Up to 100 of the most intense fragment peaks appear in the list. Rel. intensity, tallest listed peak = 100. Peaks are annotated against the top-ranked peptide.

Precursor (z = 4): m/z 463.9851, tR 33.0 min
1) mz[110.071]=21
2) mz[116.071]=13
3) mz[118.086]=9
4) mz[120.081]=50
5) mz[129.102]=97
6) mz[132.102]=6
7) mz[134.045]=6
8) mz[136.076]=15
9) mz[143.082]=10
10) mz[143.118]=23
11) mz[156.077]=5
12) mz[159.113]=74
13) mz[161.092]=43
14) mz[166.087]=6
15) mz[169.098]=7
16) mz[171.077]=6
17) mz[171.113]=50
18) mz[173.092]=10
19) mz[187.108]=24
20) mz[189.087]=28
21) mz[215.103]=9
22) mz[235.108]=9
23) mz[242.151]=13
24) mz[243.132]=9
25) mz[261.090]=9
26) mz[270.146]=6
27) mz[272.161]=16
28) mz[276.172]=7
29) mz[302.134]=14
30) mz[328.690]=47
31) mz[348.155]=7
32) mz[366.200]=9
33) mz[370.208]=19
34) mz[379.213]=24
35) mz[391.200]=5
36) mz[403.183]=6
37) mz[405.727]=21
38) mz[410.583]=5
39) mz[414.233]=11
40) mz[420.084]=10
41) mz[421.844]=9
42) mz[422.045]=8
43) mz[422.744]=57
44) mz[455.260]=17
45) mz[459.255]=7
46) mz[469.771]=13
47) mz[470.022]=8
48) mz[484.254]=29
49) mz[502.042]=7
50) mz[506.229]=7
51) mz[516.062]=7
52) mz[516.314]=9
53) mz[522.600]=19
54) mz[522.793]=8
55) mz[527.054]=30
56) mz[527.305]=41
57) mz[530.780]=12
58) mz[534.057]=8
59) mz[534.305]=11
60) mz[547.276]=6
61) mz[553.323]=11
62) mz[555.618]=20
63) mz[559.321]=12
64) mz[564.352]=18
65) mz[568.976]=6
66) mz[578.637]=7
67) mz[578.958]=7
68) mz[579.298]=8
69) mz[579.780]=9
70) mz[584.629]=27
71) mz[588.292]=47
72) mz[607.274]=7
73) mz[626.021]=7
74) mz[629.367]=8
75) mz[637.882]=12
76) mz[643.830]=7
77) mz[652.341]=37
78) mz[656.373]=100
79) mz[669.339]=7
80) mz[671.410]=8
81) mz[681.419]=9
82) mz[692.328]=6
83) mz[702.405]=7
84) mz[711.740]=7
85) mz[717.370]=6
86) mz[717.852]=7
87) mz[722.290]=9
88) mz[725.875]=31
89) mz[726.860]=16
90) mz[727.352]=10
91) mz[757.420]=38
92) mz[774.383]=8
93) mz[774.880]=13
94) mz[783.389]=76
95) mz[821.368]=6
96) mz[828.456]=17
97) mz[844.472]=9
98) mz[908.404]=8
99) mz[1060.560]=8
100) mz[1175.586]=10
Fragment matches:
132.10: y1+ +L
553.32: y4+ +RHQ
681.42: y5+ +K
844.47: y6+ +Y
422.74: y6++
1060.56: y8+ +TD
530.78: y8++
1175.59: y9+ +D
588.29: y9++
652.34: y10++ +K
725.88: y11++ +F
484.25: y11+++
783.39: y12++ +D
522.60: y12+++
555.62: y13+++ +V
584.63: y14+++ +S
189.09: b2+ +TS
403.18: b4+ +VD
242.15: y2-H2O+
243.13: y2-NH3+
414.23: y6-NH3++
579.78: y9-NH3++
643.83: y10-NH3++
717.37: y11-NH3++
774.38: y12-H2O++
774.88: y12-NH3++
171.08: b2-H2O+
270.15: b3-H2O+
161.09: a2+
302.13: internal-SVD
391.20: internal-DFK
110.07: imm. H
120.08: imm. F
136.08: imm. Y
Best hit: TSVDFKDTDYKRHQL
Certainty: very strong, 99%
Modified residues: none | Chemical formula: C81H125N23O27 | Theoretical neutral mass: 1851.9115 Da | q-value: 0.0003 | Source protein: Cytosolic purine 5'-nucleotidase (NT5C2, P49902) | Residues: 510-524 | Measured neutral mass: 1851.911 Da | Order not shown by the fragments: T8-D9, R12-Q14

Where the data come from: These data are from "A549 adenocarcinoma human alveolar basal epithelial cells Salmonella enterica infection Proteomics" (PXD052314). Species in the dataset: Escherichia coli and Homo sapiens. Recorded for this sample: strain: A549; material: cells. Note that the peptides were measured with no protease digestion. Data were collected with HCD fragmentation on Orbitrap Exploris 480.